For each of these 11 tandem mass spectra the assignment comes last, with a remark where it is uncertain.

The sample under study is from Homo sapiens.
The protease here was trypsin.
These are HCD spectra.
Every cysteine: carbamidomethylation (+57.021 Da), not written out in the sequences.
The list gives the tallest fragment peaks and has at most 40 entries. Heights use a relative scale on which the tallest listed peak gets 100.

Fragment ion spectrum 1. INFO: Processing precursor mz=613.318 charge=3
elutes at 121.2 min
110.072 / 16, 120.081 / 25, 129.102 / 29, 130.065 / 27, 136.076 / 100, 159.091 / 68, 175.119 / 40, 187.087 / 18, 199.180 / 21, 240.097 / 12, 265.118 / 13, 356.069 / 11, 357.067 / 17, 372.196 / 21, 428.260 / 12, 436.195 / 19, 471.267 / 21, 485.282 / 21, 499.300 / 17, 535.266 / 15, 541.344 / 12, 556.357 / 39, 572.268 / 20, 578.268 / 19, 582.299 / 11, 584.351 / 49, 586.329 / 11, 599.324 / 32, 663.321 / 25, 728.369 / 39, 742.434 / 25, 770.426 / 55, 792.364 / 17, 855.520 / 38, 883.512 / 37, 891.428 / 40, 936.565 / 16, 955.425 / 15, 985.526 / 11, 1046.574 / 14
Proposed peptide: SRIQVWLYEQVNM(+15.99)R
Certainty: high, 99%
What each peak is:
136.076  imm. Y
159.091  imm. W
770.426  b6
584.351  b5
891.428  y7-CH4SO
175.119  y1
728.369  y6-CH4SO
556.357  a5
855.520  a7
883.512  b7
599.324  y5-CH4SO
742.434  a6
663.321  y5
471.267  y4-CH4SO
485.282  b4
372.196  y3-CH4SO
436.195  y3
792.364  y6
535.266  y4
955.425  y7
1046.574  b8

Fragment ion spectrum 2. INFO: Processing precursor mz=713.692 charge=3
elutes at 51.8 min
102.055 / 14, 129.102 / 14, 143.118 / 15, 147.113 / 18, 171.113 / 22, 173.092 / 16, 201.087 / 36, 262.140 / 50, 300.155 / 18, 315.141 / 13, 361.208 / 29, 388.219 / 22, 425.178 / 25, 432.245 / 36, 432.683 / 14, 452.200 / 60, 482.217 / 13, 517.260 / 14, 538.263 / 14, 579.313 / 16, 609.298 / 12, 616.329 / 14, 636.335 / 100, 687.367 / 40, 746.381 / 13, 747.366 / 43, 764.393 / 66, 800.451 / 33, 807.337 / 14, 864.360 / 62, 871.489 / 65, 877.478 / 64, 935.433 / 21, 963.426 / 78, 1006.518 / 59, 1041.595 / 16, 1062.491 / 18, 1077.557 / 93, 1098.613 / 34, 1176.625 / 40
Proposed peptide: (+43.01)-DRHPEEGVVAELQGFAVDK
Certainty: high, 99%
What each peak is:
636.335  y6
1077.557  y10
963.426  b8
764.393  y7
877.478  y8
864.360  b7
452.200  b3
1006.518  y9
262.140  y2
747.366  y7-NH3
1176.625  y11
432.245  y4
201.087  int AE
361.208  y3
171.113  int VA
935.433  a8
147.113  y1
1062.491  b9
300.155  int VAE
173.092  int AE-CO
579.313  y5
143.118  int VA-CO
807.337  b6
129.102  y1-H2O
432.683  b7++
102.055  imm. E
315.141  b2
482.217  b8++
746.381  y7-H2O

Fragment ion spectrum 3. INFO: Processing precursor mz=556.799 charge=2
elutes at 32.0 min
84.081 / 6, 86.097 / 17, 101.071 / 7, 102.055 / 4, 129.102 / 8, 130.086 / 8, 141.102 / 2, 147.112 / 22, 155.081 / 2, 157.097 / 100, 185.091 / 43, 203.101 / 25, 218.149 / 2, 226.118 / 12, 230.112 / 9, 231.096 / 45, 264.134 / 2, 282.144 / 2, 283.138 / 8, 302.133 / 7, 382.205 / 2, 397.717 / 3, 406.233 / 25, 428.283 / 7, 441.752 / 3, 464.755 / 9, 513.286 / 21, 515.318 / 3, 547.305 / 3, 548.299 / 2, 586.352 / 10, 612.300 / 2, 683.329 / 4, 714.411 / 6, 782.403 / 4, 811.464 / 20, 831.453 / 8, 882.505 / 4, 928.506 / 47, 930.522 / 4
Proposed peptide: TEAPQASPLAK
Certainty: high, 99%
What each peak is:
231.096  b2
406.233  y8++
203.101  a2
147.112  y1
811.464  y8
86.097  imm. L/I
586.352  y6
129.102  y1-H2O
130.086  y1-NH3
428.283  y4
101.071  imm. Q
302.133  b3
714.411  y7
84.081  imm. K-NH3
882.505  y9
102.055  imm. E
441.752  y9++
515.318  y5
218.149  y2

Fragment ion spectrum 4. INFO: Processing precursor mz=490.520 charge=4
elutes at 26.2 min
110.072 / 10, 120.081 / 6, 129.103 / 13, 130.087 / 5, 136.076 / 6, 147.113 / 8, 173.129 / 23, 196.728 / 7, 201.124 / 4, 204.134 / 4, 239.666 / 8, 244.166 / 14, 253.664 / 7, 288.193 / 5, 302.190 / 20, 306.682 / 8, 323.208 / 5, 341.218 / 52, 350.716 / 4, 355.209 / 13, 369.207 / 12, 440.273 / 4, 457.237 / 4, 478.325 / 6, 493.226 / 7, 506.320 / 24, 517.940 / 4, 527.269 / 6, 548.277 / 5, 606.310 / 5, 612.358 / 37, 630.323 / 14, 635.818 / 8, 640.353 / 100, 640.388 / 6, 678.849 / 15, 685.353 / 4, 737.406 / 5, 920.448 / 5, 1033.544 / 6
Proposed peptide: HRLVPPPEETYSLHRK
Certainty: fairly high, 90%
What each peak is:
506.320  b4
302.190  b5++
678.849  y11++
630.323  y10++
129.103  y1-H2O
110.072  imm. H
147.113  y1
253.664  b4++
478.325  a4
136.076  imm. Y
640.388  y5
1033.544  y8
130.087  y1-NH3
350.716  b6++
440.273  y3

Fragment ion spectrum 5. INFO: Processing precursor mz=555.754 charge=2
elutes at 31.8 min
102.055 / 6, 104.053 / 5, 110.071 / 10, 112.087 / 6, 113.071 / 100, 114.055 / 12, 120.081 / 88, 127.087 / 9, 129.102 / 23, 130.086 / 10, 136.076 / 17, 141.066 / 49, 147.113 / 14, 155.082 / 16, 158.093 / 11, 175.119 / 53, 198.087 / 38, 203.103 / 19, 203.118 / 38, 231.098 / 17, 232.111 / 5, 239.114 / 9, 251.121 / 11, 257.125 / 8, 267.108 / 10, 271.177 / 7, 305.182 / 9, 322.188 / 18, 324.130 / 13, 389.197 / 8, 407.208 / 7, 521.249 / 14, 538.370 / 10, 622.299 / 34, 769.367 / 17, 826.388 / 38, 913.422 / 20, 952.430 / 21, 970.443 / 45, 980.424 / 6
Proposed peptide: (+43.01)-PGSGFTNTMR
Certainty: high, 99%
What each peak is:
113.071  a1
120.081  imm. F
175.119  y1
141.066  b1
970.443  y9
826.388  y7
198.087  b2
622.299  y5
952.430  y9-H2O
913.422  y8
769.367  y6
521.249  y4
324.130  b4-H2O
158.093  y1-NH3
267.108  b3-H2O
257.125  a3
389.197  y3-H2O
407.208  y3
112.087  imm. R-NH3
104.053  imm. M

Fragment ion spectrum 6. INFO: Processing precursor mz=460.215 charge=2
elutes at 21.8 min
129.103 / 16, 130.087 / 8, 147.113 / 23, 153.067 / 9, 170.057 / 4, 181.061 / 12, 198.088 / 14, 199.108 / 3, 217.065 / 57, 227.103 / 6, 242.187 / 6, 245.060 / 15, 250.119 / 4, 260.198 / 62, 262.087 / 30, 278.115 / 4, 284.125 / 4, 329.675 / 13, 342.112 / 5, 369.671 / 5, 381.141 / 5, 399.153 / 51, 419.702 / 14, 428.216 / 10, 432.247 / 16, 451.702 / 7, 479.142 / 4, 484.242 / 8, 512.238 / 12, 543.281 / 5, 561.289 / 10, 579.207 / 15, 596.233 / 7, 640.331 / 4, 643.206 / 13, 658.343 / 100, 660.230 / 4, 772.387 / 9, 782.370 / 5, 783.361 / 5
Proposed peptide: M(+15.99)NPEGDIK
Certainty: high, 99%
What each peak is:
658.343  y6
260.198  y2
399.153  int PEGD
262.087  b2
147.113  y1
129.103  y1-H2O
432.247  y4
245.060  b2-NH3
198.088  b2-CH4SO
643.206  b6-NH3
329.675  y6++
512.238  int PEGDI
561.289  y5
428.216  precursor-CH4SO++
772.387  y7
130.087  y1-NH3
451.702  precursor-NH3++
596.233  b6-CH4SO
242.187  y2-H2O
227.103  int PE
342.112  b3-NH3
543.281  y5-H2O
284.125  int PEG
640.331  y6-H2O
660.230  b6
199.108  int PE-CO

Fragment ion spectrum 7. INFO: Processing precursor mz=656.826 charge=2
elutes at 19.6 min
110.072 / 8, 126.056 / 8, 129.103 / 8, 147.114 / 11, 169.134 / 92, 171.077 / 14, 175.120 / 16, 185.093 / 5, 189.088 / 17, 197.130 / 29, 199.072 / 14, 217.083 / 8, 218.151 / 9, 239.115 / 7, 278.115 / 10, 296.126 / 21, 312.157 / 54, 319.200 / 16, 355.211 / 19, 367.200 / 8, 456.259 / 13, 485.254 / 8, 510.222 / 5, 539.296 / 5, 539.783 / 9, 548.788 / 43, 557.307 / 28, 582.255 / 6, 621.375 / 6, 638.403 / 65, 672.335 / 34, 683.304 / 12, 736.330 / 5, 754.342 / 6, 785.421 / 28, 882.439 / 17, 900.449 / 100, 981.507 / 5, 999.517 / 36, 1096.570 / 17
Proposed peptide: Q(+0.98)SPVDIDTHTAK
Certainty: high, 99%
What each peak is:
900.449  y8
169.134  int PV-CO
312.157  int PVD
548.788  y10++
999.517  y9
672.335  y6
197.130  int PV
557.307  y5
785.421  y7
296.126  b3-H2O
1096.570  y10
882.439  y8-H2O
189.088  a2
319.200  y3
199.072  b2-H2O
456.259  y4
147.114  y1
218.151  y2
539.783  y10-H2O++
110.072  imm. H
129.103  y1-H2O
217.083  b2
239.115  int TH
981.507  y9-H2O
510.222  b5-H2O
539.296  y5-H2O
185.093  int SP

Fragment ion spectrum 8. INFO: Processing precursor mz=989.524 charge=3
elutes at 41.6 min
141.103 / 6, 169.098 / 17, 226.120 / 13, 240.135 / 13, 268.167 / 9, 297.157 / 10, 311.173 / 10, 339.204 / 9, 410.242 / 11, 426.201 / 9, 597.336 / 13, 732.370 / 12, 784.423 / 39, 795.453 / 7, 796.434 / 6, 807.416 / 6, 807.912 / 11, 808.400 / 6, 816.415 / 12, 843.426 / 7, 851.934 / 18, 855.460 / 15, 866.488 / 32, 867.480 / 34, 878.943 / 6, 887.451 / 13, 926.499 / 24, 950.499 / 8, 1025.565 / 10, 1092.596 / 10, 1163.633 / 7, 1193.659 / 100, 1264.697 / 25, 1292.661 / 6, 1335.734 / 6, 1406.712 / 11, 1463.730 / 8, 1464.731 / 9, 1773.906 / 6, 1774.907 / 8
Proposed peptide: ALQRPSAAAPQ(+0.98)AENGPAAAPAVAAPAATEAPK
Certainty: medium, 70%
Close rivals: ALQ(+0.98)RPSAAAPQAENGPAAAPAVAAPAATEAPK - very low, 20%
These differ only in where the modification sits.
What each peak is (top candidate):
1193.659  y13
784.423  y8
866.488  b9
1264.697  y14
926.499  y10
851.934  b18++
169.098  int AP
855.460  y9
226.120  int GPA
887.451  b19++
597.336  y13++
240.135  int AAP
816.415  b17++
732.370  b15++
807.912  b17-H2O++ isotope
1406.712  b14
410.242  int PAVAA
297.157  int GPAA
311.173  int AAAP
1025.565  y11
1092.596  b11
339.204  int APAV
268.167  int PAV
1464.731  b15 isotope
1774.907  b19 isotope
1463.730  b15
795.453  b8
843.426  b18-NH3++
1163.633  b12
1773.906  b19
1335.734  y15
878.943  b19-NH3++
807.416  b17-H2O++
141.103  int AP-CO
1292.661  b13

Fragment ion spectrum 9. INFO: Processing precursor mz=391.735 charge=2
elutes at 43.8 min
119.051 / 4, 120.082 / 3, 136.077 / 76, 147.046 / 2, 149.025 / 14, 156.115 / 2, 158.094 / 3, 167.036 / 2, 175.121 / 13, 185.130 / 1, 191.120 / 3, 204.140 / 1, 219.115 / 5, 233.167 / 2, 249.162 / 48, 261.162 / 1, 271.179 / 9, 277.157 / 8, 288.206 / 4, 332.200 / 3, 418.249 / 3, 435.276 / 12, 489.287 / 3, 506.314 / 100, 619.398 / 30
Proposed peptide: YLAFLR
Certainty: high, 99%
What each peak is:
506.314  y4
136.077  imm. Y
249.162  a2
619.398  y5
175.121  y1
435.276  y3
271.179  y2-NH3
277.157  b2
219.115  int AF
288.206  y2
120.082  imm. F
489.287  y4-NH3
158.094  y1-NH3
191.120  int AF-CO
418.249  y3-NH3
332.200  int LAF
233.167  int FL-CO
261.162  int FL
185.130  int LA

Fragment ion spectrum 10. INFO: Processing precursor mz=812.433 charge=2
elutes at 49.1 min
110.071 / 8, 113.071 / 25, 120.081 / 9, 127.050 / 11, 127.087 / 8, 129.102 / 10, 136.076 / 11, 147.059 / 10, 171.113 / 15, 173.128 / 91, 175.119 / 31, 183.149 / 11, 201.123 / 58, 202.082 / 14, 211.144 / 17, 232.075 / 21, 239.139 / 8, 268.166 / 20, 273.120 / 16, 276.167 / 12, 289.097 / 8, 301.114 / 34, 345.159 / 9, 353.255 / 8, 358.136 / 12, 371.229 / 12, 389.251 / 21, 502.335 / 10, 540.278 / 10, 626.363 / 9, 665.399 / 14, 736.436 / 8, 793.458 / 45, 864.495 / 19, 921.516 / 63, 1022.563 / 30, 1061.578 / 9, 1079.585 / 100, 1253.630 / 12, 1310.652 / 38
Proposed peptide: (+43.01)-SIIGMGTGAGAYILTR
Certainty: high, 99%
What each peak is:
1079.585  y11
921.516  y9
793.458  y7
175.119  y1
1022.563  y10
389.251  y3
864.495  y8
171.113  int IG
665.399  y5
276.167  y2
136.076  imm. Y
502.335  y4
1061.578  y11-H2O
736.436  y6

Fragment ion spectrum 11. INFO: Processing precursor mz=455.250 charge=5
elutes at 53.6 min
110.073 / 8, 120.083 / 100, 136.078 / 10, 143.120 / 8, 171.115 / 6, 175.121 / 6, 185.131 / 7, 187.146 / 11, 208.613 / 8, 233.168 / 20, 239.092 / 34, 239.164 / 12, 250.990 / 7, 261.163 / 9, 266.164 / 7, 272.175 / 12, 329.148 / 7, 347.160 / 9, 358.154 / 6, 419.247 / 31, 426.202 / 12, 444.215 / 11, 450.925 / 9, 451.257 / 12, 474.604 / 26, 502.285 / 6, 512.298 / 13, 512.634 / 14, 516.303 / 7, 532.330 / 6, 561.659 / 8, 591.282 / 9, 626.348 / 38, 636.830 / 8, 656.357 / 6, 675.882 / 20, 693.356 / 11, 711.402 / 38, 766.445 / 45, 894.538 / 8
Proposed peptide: TSASPFFLAVGYHKPHIPFR
Certainty: high, 99%
What each peak is:
120.083  imm. F
766.445  y6
711.402  y12++
626.348  y10++
419.247  y3
474.604  y12+++
233.168  int FL-CO
675.882  y11++
512.634  y13+++ isotope
512.298  y13+++
451.257  y11+++ isotope
426.202  b5-H2O
444.215  b5
136.078  imm. Y
261.163  int FL
591.282  b6
347.160  b4
450.925  y11+++
143.120  int AV-CO
894.538  y7
110.073  imm. H
516.303  y8++
266.164  int HK
329.148  b4-H2O
185.131  int LA
175.121  y1
171.115  int AV
532.330  y4
358.154  int GYH